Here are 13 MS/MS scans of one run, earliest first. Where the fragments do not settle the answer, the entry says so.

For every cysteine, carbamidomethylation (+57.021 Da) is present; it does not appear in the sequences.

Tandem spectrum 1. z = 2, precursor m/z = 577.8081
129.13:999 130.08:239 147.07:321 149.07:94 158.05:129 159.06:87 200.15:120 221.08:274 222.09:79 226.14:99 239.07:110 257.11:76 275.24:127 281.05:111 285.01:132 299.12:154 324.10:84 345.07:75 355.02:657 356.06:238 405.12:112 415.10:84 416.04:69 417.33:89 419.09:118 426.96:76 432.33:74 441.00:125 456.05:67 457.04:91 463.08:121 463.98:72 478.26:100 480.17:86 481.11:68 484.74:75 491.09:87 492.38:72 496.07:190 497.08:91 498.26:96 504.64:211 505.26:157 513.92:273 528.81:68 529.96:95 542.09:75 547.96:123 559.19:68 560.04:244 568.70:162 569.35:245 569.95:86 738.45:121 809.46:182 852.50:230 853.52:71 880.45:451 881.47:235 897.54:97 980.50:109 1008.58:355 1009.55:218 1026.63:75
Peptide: WHREEAAKK - high, 90%
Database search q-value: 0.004
Assignments:
129.13  y1-18
147.07  y1
275.24  y2
324.10  b2
417.33  y4
480.17  b3
484.74  y8^2
568.70  prec-18^2
738.45  b5
809.46  b6
880.45  b7
881.47  b7 13C
980.50  a8
1008.58  b8
1009.55  b8 13C

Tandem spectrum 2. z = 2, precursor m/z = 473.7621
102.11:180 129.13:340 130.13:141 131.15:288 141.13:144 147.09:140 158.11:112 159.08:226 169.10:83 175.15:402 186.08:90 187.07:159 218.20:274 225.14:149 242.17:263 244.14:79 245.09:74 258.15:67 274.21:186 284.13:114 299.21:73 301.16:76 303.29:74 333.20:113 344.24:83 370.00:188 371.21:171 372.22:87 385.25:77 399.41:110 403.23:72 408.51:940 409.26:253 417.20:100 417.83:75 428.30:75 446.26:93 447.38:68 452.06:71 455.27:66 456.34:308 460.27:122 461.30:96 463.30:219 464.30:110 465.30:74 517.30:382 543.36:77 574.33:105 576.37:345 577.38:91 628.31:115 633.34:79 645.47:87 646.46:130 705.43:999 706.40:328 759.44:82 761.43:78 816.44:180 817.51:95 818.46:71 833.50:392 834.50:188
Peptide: IQEICKR - high, 95%
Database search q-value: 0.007
Assignments:
158.11  y1-17
175.15  y1
225.14  b2-17
242.17  b2
303.29  y2
371.21  b3
446.26  y3-17
463.30  y3
576.37  y4
577.38  y4 13C
705.43  y5
706.40  y5 13C
816.44  y6-17
817.51  y6-17 13C
833.50  y6
834.50  y6 13C

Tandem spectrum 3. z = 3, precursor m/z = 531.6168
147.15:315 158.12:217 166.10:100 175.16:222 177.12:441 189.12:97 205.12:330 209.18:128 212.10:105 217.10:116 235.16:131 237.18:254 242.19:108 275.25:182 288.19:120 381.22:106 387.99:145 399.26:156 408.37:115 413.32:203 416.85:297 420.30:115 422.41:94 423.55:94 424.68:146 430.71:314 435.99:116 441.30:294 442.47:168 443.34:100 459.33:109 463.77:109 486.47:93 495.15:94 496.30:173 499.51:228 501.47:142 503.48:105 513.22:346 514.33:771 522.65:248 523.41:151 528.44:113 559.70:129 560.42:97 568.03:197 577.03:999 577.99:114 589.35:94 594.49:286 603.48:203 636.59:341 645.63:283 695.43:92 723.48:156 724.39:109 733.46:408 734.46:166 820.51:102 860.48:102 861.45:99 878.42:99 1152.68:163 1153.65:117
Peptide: GFVHPNAHGSNSLKK - very high, 99%
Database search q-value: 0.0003
Assignments:
147.15  y1
177.12  a2
205.12  b2
275.25  y2
430.71  b8^2
435.99  y8^2
441.30  b4
459.33  b9^2
528.44  y10^2
559.70  b11^2
577.03  y11^2
589.35  y5
594.49  b12-18^2
603.48  b12^2
636.59  y12-18^2
645.63  y12^2
723.48  b7
733.46  y7
734.46  y7 13C
860.48  b8
1152.68  y11
1153.65  y11 13C

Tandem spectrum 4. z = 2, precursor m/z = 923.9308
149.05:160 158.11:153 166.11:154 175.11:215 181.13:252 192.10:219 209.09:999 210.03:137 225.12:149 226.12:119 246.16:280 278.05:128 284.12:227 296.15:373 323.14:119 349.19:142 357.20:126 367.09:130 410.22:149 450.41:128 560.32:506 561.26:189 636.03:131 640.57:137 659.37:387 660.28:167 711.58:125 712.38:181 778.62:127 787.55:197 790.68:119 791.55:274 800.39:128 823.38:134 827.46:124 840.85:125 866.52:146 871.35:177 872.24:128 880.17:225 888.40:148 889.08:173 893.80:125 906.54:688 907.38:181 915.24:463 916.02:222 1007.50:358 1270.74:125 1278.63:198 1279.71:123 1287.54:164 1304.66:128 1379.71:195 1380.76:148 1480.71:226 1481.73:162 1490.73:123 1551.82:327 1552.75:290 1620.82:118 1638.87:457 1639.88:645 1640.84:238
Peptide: NKNADGEDYEAPALSPR - moderate, 75%
Assignments:
158.11  y1-17
175.11  y1
225.12  b2-18
357.20  b3
410.22  b4-18
640.57  y6
711.58  y7
712.38  b7-17
823.38  y8-17
827.46  b8-17
915.24  prec-18^2
1007.50  b9
1287.54  b12-17 or y12-17
1304.66  y12 or b12
1490.73  y14

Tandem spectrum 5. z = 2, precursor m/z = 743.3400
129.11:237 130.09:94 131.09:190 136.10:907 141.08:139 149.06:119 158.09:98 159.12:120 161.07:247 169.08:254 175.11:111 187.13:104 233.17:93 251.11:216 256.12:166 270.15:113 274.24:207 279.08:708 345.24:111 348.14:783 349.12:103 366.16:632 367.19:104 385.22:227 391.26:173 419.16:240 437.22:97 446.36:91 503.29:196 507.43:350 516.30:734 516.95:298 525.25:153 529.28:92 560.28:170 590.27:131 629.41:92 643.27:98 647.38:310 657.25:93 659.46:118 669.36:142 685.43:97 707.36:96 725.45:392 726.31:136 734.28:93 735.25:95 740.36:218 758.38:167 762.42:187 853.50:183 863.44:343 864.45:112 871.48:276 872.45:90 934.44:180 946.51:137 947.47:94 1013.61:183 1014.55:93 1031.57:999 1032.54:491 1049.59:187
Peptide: not identified

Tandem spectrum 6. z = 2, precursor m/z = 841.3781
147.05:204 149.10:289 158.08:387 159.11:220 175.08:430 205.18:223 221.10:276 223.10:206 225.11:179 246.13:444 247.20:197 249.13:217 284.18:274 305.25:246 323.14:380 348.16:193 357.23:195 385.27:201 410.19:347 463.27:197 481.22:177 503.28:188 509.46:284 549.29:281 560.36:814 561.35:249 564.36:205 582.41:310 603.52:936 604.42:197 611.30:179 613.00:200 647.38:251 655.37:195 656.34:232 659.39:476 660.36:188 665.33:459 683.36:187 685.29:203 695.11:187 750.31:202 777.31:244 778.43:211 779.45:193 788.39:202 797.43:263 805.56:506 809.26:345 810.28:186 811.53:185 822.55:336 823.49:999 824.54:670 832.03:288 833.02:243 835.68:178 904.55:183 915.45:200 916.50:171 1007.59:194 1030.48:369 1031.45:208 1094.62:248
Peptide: unassigned

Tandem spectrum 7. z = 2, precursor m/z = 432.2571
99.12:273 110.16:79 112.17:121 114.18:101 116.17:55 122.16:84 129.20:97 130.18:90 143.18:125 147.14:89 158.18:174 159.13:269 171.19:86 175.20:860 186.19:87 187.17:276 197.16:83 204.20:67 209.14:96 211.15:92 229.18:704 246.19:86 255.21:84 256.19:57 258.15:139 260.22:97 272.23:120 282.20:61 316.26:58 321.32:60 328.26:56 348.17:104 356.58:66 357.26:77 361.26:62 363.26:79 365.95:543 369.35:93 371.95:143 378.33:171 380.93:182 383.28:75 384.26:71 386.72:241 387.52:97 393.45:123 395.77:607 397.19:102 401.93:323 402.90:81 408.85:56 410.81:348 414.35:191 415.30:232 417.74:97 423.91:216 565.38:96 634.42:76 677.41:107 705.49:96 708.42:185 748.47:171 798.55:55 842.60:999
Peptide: no confident match

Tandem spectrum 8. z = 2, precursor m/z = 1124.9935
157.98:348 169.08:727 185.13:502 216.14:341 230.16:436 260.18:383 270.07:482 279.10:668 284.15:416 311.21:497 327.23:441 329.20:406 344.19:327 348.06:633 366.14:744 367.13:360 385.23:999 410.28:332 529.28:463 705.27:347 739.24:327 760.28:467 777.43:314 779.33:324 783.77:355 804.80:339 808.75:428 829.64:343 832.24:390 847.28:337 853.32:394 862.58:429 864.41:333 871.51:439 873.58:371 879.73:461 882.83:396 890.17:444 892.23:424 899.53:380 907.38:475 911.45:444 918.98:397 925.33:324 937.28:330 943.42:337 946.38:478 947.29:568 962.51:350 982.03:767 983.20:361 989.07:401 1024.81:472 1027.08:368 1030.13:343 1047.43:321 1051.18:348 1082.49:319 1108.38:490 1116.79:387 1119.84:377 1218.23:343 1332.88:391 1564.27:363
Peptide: no confident match

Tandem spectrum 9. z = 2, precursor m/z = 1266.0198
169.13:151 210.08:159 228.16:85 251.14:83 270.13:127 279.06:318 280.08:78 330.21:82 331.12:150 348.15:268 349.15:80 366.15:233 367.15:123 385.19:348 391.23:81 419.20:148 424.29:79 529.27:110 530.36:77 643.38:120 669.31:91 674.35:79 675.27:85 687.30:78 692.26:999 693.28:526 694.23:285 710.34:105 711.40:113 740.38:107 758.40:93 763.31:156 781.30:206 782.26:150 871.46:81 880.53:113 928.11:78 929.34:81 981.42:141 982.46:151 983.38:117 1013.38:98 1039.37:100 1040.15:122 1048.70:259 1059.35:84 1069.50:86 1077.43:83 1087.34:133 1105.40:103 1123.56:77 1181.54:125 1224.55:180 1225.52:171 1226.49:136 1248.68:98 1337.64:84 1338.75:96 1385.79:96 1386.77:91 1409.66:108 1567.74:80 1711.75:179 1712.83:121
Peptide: unassigned

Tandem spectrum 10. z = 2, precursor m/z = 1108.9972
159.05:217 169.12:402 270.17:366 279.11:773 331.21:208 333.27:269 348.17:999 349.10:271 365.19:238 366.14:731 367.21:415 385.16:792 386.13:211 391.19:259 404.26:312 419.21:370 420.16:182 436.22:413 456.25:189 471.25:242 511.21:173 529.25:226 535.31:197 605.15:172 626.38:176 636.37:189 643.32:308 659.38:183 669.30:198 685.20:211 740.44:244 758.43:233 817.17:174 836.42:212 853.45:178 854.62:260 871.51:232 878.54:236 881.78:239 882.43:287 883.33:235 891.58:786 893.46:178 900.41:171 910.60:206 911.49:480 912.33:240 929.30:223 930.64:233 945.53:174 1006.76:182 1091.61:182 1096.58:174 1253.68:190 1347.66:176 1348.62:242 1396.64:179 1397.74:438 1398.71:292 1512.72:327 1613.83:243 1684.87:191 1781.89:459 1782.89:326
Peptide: unknown

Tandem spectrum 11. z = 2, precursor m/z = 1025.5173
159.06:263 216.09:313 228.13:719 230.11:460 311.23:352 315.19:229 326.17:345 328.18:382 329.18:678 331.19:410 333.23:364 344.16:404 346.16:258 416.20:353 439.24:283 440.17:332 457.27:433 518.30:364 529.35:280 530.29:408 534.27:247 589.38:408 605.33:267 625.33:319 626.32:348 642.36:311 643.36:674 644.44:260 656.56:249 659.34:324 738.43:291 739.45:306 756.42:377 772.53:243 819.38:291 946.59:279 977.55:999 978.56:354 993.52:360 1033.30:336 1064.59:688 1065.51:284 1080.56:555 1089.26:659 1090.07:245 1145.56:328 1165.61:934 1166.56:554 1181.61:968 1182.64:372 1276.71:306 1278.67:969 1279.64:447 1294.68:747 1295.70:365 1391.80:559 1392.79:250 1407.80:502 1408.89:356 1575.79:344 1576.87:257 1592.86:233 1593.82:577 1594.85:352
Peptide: unassigned

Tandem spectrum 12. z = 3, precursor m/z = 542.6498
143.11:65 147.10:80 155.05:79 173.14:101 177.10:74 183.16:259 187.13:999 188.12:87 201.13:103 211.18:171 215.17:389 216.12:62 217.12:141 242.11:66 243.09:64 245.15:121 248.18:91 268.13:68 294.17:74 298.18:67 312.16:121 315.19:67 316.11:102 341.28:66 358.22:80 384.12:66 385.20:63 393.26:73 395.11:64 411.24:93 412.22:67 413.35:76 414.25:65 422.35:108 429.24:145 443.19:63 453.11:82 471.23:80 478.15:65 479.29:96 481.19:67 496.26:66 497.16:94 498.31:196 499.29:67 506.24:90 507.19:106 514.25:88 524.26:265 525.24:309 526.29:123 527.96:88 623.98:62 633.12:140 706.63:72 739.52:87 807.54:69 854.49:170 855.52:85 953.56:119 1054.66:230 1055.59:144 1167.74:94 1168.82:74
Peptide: TLFPLTVDLQHLTK - very high, 99%
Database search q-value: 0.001
Assignments:
147.10  y1
187.13  a2
215.17  b2
248.18  y2
422.35  y11^3
498.31  y4
499.29  y4 13C
527.96  y9^2
623.98  y11-18^2
633.12  y11^2
706.63  y12^2
739.52  y6
854.49  y7
855.52  y7 13C
953.56  y8
1054.66  y9
1055.59  y9 13C
1167.74  y10
1168.82  y10 13C

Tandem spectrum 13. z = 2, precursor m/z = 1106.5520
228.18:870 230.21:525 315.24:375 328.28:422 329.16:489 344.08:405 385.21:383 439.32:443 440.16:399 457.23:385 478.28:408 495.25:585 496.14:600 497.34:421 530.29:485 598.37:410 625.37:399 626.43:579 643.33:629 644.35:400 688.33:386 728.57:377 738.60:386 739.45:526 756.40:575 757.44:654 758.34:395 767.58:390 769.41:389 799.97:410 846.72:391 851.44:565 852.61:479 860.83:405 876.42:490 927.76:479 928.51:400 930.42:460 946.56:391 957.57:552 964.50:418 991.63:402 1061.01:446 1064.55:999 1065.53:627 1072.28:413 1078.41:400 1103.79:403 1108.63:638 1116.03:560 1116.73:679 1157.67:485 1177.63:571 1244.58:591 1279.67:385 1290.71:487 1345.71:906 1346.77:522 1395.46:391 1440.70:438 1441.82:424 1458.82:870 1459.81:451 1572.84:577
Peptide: not identified

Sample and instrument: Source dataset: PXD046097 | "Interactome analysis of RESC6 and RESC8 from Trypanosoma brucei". Species: Trypanosoma brucei. The study asks how the organizer protein RESC14 shapes protein interactions within the RNA editing substrate binding complex in Trypanosoma brucei mitochondria. RESC6 and RESC8 were TurboID-tagged in a RESC14 RNAi background, biotinylated mitochondrial proteins were pulled down with streptavidin, and the parental 29-13 cells served as the negative control. The sample: strain: procyclic form 29-13; material: mitochondrial extract; extract: streptavidin pulldown of biotinylated proteins; genotype: RESC6-TurboID, RESC14 RNAi. Enzyme: trypsin. Mass spectrometer Orbitrap Fusion Lumos, fragmentation HCD. MS2 resolution: low (0.5 m/z tolerance).